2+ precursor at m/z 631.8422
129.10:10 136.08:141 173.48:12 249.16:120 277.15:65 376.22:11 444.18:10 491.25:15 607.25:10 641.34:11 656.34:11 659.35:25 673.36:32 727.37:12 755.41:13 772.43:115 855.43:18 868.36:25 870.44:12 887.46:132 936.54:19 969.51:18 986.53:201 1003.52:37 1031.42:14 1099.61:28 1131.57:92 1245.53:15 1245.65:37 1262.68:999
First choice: YLVDVRQEQL (0.99)
Precursor error: +2.5 ppm; Explained intensity: 90%; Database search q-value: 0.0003; Organism: Homo sapiens; Measured neutral mass: 1261.670 Da; Order not shown by the fragments: R6-E8
Fragment ions:
136.08 imm Y
249.16 a2
277.15 b2
376.22 b3
491.25 b4
656.34 y5-NH3
673.36 y5
755.41 y6-NH3
772.43 y6
870.44 y7-NH3
887.46 y7
969.51 y8-NH3
986.53 y8
1003.52 b8
1099.61 y9
1131.57 b9
1262.68 precursor

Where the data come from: The sample was sourced from Homo sapiens. Recorded for this sample: run type: fraction series; strain: SK-N-MC expressing HLA-A*02:01; material: cells; health: Ewing sarcoma; treatment: untreated; extract: HLA class I peptides (bb7.2 immunoprecipitation); fraction: 10. Enzyme: none (no digestion step). The mass spectrometer was Orbitrap Fusion.